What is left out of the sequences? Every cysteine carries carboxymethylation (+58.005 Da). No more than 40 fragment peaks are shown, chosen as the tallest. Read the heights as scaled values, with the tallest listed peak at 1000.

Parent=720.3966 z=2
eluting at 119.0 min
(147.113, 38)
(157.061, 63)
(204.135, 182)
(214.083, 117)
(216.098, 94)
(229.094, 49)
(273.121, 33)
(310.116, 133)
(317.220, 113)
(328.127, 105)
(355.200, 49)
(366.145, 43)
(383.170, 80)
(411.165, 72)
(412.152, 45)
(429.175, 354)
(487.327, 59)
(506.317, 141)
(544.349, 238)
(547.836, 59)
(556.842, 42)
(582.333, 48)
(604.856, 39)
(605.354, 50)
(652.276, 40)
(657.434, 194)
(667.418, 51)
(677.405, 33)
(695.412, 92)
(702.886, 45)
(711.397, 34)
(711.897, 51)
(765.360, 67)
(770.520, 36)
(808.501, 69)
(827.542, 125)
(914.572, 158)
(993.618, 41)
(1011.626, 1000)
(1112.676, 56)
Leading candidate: (fo)-AGGNTPSGLLGGLLGK - 70%
Peak annotations: 147.113 y1, 157.061 b2, 204.135 y2, 214.083 b3, 216.098 int. NT, 229.094 int. GGN, 273.121 int. GNT, 310.116 b4-H2O, 317.220 y3, 328.127 b4, 355.200 int. PSGL, 411.165 b5-H2O, 412.152 b5-NH3, 429.175 b5, 487.327 y5, 506.317 y11^2, 544.349 y6, 547.836 y12-H2O^2, 556.842 y12^2, 604.856 y13-H2O^2, 605.354 y13-NH3^2, 652.276 b8-H2O, 657.434 y7, 711.397 prec-H2O^2, 711.897 prec-H2O^2 iso1, 765.360 b9-H2O, 770.520 y8, 827.542 y9, 914.572 y10, 993.618 y11-H2O, 1011.626 y11, 1112.676 y12

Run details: Derived from Sus scrofa. Enzyme: trypsin. Run on Orbitrap Fusion.